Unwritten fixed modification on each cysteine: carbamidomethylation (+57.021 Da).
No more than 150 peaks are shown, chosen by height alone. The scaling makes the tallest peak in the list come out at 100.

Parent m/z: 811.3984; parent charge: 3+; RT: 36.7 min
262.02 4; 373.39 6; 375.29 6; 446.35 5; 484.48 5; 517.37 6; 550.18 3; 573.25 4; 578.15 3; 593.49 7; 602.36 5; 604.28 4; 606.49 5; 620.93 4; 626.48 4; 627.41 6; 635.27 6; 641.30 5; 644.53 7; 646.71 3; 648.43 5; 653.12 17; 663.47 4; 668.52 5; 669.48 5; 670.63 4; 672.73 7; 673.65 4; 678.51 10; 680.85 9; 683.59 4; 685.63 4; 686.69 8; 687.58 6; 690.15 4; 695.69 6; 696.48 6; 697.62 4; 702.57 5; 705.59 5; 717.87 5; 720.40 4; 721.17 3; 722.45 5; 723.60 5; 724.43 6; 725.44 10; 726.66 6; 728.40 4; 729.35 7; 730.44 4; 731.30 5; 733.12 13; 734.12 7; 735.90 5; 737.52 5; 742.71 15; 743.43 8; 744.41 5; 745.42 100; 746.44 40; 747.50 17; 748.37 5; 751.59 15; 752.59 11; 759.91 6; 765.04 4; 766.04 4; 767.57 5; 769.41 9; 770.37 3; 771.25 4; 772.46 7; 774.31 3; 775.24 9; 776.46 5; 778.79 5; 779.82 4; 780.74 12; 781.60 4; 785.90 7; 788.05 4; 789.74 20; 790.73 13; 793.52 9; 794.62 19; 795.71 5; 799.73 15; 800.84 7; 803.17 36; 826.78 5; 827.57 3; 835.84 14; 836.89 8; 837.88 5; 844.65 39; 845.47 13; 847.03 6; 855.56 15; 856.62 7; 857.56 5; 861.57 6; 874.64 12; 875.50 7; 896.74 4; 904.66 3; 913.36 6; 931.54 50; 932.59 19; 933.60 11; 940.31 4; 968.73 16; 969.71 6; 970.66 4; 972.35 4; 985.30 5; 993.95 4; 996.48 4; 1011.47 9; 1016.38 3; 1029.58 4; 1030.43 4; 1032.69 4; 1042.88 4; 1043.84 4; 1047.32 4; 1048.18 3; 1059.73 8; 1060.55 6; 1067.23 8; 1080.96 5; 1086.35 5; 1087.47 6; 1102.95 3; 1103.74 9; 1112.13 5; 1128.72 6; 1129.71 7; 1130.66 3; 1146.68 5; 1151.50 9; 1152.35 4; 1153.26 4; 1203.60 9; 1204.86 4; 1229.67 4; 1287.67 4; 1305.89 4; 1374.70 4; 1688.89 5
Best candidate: MPANKVTILCTGSQGEPMAALSR 90%
Monoisotopic mass: 2431.2022 Da; Intensity explained: 40%; Bonds covered: 15 of 22; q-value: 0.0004; From protein: Ribonuclease J1 (rnjA, Q45493)
What each peak is:
y7 745.42
y9 931.54
y7 13C 746.44
b16^2+ 844.65
y15^2+ 789.74
y9 13C 932.59
y13^2+ 653.12
b9 968.73
b14^2+ 751.59
b14-H2O^2+ or b7 742.71
b8 855.56
y14^2+ 733.12
y8 874.64
b13-H2O^2+ 678.51
b7-NH3 725.44
y12 1203.60
y22^2+ 1151.50
y20^2+ 1067.23
y10 1059.73
y8 13C 875.50
y5 517.37
y3 375.29
b9 13C 969.71
b10 1128.72
y10 13C 1060.55
y11 1146.68
y4 446.35
y6 648.43
b11 1229.67

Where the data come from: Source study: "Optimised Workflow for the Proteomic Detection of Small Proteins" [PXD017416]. The sample analysed here came from Bacillus subtilis subsp. subtilis str. 168. Sample details: strain: 168 trp+; material: cells (intracellular proteins); extract: Arg-C digest; method: LTQ Orbitrap Elite, CID. The experiment used CID for fragmentation. Low-resolution MS/MS; allow 0.5 m/z on fragment masses.